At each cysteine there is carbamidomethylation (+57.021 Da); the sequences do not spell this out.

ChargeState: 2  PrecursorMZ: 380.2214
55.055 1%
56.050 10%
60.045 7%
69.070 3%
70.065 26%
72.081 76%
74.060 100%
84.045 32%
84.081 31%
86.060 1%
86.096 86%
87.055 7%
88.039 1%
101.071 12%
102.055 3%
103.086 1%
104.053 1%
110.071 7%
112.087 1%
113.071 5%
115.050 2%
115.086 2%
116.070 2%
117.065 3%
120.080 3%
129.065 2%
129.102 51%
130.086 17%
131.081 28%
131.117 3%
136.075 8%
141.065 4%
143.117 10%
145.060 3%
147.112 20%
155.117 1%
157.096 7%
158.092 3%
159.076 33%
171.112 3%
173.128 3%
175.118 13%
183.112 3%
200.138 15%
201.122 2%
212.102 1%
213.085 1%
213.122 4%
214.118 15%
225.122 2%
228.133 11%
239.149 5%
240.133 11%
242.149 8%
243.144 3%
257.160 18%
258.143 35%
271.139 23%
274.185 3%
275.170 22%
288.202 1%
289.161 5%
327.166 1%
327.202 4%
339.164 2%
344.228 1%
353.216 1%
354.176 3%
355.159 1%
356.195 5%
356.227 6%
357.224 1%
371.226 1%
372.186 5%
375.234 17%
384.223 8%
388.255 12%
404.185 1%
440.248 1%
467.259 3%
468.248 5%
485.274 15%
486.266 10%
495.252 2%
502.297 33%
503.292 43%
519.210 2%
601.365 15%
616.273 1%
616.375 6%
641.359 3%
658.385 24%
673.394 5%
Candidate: TGVNIQK 99%
Mods: none | Formula: C32H58N10O11 | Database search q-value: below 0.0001 | Organism: Mytilus edulis | Order taken from the database: none
Assignments:
m/z 72.081: V immonium
m/z 74.060: a1
m/z 84.045: Q-NH3 immonium
m/z 84.081: K-NH3 immonium
m/z 86.096: L/I immonium
m/z 87.055: N immonium
m/z 101.071: Q immonium
m/z 129.102: y1-H2O
m/z 130.086: y1-NH3
m/z 131.081: a2
m/z 141.065: b2-H2O
m/z 147.112: y1
m/z 157.096: internal GV
m/z 159.076: b2
m/z 200.138: internal NI-CO
m/z 214.118: internal VN
m/z 228.133: internal NI
m/z 240.133: b3-H2O
m/z 242.149: internal IQ
m/z 257.160: y2-H2O
m/z 258.143: b3
m/z 271.139: internal GVN
m/z 275.170: y2
m/z 327.202: internal VNI
m/z 354.176: b4-H2O
m/z 355.159: b4-NH3
m/z 371.226: y3-NH3
m/z 372.186: b4
m/z 384.223: internal GVNI
m/z 388.255: y3
m/z 467.259: b5-H2O
m/z 468.248: b5-NH3
m/z 485.274: b5
m/z 502.297: y4
m/z 601.365: y5
m/z 641.359: y6-NH3
m/z 658.385: y6

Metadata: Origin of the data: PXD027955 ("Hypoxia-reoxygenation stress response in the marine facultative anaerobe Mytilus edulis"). The sample comes from Mytilus edulis. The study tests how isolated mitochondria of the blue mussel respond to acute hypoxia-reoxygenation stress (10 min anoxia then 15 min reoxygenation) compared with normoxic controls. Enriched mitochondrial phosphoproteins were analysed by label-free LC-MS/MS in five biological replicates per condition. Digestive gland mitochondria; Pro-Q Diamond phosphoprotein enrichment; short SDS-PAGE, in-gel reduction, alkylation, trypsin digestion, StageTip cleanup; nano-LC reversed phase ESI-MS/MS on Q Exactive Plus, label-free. The enzyme used for digestion was trypsin.